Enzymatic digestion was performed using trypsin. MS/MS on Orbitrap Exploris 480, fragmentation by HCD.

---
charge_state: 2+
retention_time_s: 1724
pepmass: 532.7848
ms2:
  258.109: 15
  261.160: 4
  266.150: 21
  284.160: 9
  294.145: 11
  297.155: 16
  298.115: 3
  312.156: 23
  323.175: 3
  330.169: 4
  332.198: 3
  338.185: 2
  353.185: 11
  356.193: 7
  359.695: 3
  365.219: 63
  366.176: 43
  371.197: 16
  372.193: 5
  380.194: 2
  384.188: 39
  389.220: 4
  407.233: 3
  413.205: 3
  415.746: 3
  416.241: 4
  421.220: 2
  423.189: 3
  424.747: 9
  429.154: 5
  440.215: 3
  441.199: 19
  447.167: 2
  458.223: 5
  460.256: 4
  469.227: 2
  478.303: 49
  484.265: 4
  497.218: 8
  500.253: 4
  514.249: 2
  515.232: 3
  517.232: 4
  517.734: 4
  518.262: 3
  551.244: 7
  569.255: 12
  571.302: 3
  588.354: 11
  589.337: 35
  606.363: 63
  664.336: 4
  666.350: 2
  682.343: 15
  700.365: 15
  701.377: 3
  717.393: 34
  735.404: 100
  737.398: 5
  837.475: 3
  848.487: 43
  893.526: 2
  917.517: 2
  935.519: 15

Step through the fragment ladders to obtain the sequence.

Precursor record: m/z 532.7848 | charge 2+ | neutral mass 1063.555 Da.

Series: y; read from: C-terminus; start: water plus a proton (19.018):
y 365.219: +346.201 = a gap, left open
y 478.303: +113.084 = L/I
y 606.363: +128.060 = Q
y 735.404: +129.041 = E
y 848.487: +113.083 = L/I
y 935.519: +87.032 = S
End of the y ladder to MH+: 129.04 = E

The steps fix ESLEQL<gap 346.201>, where a mass stands for residues that they leave open. Read L as L or I.

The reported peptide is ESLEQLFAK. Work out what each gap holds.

346.201 = FAK (calculated 346.200)
The whole peptide comes to 1063.555 Da, against 1063.555 measured.

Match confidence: high, 99%
Ions assigned:
258.109 internal-EQ
261.160 internal-LF
312.156 b3-H2O
330.169 b3
332.198 internal-LFA
359.695 y6-NH3^2+
365.219 y3
389.220 internal-QLF
415.746 y7-H2O^2+
424.747 y7^2+
441.199 b4-H2O
458.223 internal-SLEQ
460.256 internal-QLFA
478.303 y4
518.262 internal-EQLF
569.255 b5-H2O
589.337 y5-NH3
606.363 y5
682.343 b6-H2O
717.393 y6-H2O
735.404 y6
848.487 y7
917.517 y8-H2O
935.519 y8